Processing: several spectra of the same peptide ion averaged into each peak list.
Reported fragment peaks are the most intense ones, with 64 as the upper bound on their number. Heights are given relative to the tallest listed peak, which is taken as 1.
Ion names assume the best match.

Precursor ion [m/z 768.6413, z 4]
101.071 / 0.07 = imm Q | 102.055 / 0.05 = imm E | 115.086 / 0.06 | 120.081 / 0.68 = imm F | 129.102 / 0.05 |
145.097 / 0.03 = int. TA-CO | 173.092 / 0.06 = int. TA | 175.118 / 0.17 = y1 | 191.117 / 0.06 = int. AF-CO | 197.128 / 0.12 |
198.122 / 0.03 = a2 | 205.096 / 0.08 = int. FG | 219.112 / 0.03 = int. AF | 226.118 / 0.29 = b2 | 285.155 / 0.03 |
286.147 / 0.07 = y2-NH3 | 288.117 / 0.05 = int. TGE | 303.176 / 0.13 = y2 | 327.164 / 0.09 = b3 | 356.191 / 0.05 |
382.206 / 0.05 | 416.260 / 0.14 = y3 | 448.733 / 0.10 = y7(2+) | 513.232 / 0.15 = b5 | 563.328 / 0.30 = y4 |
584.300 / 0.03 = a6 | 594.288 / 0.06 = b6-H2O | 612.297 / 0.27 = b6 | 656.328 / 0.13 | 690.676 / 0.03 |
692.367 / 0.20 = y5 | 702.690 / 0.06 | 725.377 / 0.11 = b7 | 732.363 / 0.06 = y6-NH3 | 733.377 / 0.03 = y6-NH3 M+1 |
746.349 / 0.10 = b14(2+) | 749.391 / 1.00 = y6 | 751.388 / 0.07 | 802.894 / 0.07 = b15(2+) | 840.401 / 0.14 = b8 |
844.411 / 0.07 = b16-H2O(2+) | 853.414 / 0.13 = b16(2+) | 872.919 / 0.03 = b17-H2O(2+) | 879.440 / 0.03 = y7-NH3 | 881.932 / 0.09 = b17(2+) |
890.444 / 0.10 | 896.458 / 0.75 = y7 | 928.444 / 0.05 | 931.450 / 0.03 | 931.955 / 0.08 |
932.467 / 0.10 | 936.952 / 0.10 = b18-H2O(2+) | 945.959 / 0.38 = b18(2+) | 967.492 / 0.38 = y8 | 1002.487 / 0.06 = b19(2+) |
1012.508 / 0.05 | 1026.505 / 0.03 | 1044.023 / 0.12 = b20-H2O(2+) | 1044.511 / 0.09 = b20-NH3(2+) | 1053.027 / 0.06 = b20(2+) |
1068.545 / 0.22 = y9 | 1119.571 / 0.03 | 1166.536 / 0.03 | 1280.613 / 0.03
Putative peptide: PQTGEVIDQGTLDHLTGQLTAFGEFIQR
How sure: firm, 99%
Intensity explained: 86%
Cleavages seen: 20 of 27
Organism: Escherichia coli
Order not fixed by the main ion series: P1-Q2, G4-E5, Q9-H14

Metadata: Biological source: Escherichia coli. Fragmentation technique: HCD.